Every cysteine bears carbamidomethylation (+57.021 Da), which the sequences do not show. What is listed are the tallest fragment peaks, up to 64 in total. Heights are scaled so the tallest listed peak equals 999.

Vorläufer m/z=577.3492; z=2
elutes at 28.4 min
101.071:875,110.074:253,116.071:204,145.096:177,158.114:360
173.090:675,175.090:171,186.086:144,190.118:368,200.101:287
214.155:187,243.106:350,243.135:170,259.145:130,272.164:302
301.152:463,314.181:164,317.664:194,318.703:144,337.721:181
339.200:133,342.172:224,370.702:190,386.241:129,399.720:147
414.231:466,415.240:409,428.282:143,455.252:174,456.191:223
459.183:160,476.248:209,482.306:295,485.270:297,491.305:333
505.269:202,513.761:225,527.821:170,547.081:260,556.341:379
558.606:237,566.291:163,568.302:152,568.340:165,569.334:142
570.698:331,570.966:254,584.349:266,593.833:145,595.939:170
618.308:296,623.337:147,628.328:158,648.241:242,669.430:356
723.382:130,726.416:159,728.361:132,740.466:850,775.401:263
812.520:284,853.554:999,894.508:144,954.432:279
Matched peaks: 428.28: y4 | 556.34: y5 | 669.43: y6 | 740.47: y7 | 853.55: y8 | 491.31: y9 2+ | 173.09: b2 | 301.15: b3 | 414.23: b4 | 485.27: b5 | 726.42: b7 | 894.51: b9 | 145.10: a2 | 386.24: a4 | 568.34: prec-H2O 2+ | 339.20: internal LQP | 101.07: imm. Q
First choice: TAQIALQPALK (near certain)
PTMs: none; Chemical formula: C52H92N14O15; Theoretical neutral mass: 1152.6867 Da; Mass error: -2.4 ppm; Bond coverage: 7 of 10; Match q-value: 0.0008; Protein match: Superoxide dismutase [Mn], mitochondrial (SOD2, P04179); Protein's organism: Homo sapiens; Neutral mass: 1152.684 Da

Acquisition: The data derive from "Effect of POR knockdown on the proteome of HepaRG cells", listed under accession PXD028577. The sample derives from Homo sapiens. Sample conditions: strain: HepaRG; material: differentiated HepaRG cells. Cleaved with trypsin. Spectrometer: 6550 iFunnel Q-TOF LC/MS.